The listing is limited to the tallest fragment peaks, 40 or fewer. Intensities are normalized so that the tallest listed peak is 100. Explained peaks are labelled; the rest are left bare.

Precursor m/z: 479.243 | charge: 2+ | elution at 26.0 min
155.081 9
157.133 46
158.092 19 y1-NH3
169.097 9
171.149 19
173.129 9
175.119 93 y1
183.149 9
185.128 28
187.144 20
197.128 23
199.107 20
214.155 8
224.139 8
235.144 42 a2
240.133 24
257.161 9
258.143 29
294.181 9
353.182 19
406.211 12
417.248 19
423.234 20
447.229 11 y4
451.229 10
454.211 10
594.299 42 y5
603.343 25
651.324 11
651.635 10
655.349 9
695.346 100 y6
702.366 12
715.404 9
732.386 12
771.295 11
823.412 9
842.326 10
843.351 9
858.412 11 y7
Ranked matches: {"VYTFNSAR": "firm"}
Calculated mass: 956.4716 Da
Matched intensity: 39%
Cleavages seen: 5 of 7
Neutral mass: 956.471 Da

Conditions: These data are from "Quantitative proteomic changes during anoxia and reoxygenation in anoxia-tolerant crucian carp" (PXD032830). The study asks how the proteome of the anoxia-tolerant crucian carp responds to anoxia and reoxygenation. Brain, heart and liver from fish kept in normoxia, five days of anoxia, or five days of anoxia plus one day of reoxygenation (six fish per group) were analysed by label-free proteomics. The sample: organism: Carassius carassius. The digest was prepared with trypsin. These spectra were measured on Q Exactive.